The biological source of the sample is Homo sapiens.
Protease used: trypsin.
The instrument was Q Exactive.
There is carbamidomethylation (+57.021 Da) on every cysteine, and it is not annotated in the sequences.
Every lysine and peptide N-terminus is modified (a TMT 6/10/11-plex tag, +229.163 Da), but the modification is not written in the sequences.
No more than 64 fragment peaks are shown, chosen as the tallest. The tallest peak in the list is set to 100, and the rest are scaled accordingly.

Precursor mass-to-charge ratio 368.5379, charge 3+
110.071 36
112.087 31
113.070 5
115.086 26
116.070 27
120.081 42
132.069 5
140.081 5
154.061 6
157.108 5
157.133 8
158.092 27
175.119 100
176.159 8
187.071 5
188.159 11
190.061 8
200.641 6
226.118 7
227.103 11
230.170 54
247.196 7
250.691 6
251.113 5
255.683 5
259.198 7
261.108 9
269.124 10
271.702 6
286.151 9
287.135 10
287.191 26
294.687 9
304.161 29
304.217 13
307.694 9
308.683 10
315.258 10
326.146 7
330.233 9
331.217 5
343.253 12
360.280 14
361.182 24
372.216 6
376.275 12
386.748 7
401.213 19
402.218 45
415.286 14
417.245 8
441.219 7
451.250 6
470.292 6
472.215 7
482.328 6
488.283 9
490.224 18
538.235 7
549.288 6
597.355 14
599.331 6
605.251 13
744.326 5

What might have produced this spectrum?
LRDEGER 0.99

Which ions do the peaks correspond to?
mz,ion
175.119,y1
304.161,y2
361.182,y3
490.224,y4
605.251,y5
343.253,b1
307.694,b3^2+
372.216,b4^2+
157.108,y1-H2O
158.092,y1-NH3
286.151,y2-H2O
287.135,y2-NH3
472.215,y4-H2O
744.326,y6-NH3
482.328,b2-NH3
597.355,b3-NH3
315.258,a1
112.087,imm. R-NH3
230.170,intact tag

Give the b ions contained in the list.
b1, b3 and b4.

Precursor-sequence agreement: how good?
The calculated m/z comes out at 368.5384, for an error of -1.4 ppm.

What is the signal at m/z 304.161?
m/z: 304.161 | Ion: y2 | Description: the last 2 residues (ER), charge 1+